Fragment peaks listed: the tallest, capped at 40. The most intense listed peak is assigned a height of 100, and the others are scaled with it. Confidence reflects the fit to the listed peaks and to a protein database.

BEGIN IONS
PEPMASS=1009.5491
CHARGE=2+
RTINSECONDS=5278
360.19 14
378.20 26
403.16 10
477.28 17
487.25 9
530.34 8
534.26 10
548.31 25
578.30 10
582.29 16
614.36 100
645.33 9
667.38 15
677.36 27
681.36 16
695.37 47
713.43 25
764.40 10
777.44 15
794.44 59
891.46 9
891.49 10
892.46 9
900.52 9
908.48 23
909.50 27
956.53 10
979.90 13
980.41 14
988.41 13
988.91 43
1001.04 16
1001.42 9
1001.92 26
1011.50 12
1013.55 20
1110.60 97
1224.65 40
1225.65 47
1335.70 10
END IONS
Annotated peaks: 360.19 is b3-H2O, 378.20 is b3, 548.31 is b5, 614.36 is y6, 667.38 is a6, 677.36 is b6-H2O, 695.37 is b6, 713.43 is y7, 794.44 is b7, 891.46 is b8-NH3, 892.46 is b8-NH3 M+1, 908.48 is b8, 956.53 is y9, 1001.04 is prec-NH3^2, 1013.55 is y10, 1110.60 is y11, 1224.65 is y12, 1225.65 is y12 M+1
Best hit: LTYVAFVNPGGWVPSAALR (confidence 99%)
Formula: C96H144N24O24; Theoretical neutral mass: 2017.0785 Da; Precursor error: +2.5 ppm; Explained intensity: 66%; Backbone bonds with an ion: 9 of 18

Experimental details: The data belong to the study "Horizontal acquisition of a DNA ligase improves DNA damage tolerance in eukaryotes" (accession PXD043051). Organism of origin: Adineta vaga. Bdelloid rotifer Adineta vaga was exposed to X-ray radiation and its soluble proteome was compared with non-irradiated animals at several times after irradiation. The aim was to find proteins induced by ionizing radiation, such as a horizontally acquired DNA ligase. Sample details: material: whole animal soluble protein extract. Protease for the digest: trypsin. Instrument for these spectra: timsTOF Pro.